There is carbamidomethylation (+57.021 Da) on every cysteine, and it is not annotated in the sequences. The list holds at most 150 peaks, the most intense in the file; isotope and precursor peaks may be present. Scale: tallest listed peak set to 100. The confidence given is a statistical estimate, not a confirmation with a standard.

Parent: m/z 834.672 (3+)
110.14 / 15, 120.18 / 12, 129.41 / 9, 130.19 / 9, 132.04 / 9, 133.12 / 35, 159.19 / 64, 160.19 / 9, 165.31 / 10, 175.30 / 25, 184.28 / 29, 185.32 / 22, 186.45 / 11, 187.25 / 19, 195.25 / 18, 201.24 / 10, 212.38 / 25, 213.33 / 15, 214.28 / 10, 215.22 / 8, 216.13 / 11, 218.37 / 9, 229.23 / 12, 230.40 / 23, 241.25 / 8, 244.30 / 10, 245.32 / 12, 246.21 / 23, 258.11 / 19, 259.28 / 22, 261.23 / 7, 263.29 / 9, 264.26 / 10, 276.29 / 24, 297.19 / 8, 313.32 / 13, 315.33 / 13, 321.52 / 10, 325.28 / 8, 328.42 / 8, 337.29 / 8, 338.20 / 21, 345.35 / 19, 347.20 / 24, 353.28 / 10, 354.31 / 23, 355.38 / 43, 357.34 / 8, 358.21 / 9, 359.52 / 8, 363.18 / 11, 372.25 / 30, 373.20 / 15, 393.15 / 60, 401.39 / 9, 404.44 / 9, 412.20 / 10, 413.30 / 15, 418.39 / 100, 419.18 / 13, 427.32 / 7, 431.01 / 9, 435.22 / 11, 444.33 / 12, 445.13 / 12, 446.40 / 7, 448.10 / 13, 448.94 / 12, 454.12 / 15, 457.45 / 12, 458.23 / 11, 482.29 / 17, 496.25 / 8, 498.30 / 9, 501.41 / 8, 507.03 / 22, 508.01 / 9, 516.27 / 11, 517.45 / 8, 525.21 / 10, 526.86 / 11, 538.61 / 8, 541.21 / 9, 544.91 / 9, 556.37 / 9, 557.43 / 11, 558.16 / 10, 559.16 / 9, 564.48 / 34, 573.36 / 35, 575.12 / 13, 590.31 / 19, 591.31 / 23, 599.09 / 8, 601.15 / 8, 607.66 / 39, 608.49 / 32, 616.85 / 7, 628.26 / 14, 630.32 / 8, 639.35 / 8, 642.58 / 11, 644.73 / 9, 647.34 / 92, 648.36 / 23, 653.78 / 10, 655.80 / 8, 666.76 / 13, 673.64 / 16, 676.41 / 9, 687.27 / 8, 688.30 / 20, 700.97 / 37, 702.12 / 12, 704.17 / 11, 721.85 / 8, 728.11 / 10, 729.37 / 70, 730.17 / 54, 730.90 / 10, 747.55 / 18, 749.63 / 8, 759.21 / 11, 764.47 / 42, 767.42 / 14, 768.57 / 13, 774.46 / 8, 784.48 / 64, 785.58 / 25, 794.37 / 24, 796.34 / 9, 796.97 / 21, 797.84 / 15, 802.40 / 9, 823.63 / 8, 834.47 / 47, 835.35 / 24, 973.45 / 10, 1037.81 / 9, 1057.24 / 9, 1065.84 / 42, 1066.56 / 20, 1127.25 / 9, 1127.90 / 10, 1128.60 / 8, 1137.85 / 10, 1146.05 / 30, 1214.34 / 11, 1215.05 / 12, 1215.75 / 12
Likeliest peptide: N(deam)PCGEEDLEGWSDVEHGGDGWR (55%); NPCGEEDLEGWSDVEHGGDGWR picked at isotope +1 (25%)
Organism: Mus musculus; Neutral mass: 2500.994 Da
Peaks accounted for for the leading candidate: 418.39 = y3 | 647.34 = y6 | 729.37 = y13^2 | 159.19 = immonium W | 784.48 = y7 | 764.47 = y20^3 | 1065.84 = y19^2 | 607.66 = y11^2 | 700.97 = y12^2 | 564.48 = y10^2 | 785.58 = y7 M+1 | 175.30 = y1 | 648.36 = y6 M+1 | 688.30 = b6 or b12^2 | 590.31 = y5 | 110.14 = immonium H | 599.09 = y11-18^2

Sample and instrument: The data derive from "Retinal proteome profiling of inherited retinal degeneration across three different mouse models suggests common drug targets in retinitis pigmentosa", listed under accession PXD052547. The sample was sourced from Mus musculus. Recorded for this sample: material: retina; genotype: RhoP23H/WT heterozygous; health: retinitis pigmentosa model (autosomal dominant). Cleavage enzyme: trypsin. Mass spectrometer Orbitrap Fusion Lumos, fragmentation HCD. Low-resolution MS/MS; allow 0.5 m/z on fragment masses.